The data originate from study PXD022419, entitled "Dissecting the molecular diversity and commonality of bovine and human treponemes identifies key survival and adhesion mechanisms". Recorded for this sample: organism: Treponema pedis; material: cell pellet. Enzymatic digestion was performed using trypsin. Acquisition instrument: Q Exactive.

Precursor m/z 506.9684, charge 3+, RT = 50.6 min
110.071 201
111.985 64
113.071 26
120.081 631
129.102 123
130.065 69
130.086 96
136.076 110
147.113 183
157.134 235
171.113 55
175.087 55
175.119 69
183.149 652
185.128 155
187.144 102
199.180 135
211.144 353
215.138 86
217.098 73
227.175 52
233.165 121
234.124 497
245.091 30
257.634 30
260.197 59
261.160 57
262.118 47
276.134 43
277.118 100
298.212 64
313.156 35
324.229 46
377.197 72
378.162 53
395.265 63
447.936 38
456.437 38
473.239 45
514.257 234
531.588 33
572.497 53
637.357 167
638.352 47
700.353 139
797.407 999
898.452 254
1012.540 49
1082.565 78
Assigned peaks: 175.119 (y1) | 377.197 (y3) | 514.257 (y4) | 257.634 (y4++) | 700.353 (y6) | 797.407 (y7) | 898.452 (y8) | 1082.565 (y10) | 211.144 (b2) | 324.229 (b3) | 183.149 (a2) | 157.134 (int IA-CO) | 185.128 (int IA) | 187.144 (int IT-CO) | 199.180 (int II-CO) | 215.138 (int IT) | 227.175 (int II) | 298.212 (int IIA) | 395.265 (int PIIA) | 110.071 (imm. H)
Hits:
  IPIIAITPSVHAMR | 99%
Modifications: none | Chemical formula: C69H119N19O17S | Theoretical neutral mass: 1517.8752 Da | Error: +5.4 ppm | Share of listed intensity explained: 57% | Bond coverage: 9 of 13 | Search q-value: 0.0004 | Source protein: Pyruvate kinase (pyk, S6A906) | Location: 393-406 | Order taken from the database: I1-P2, A5-I6, S9-V10, A12-M13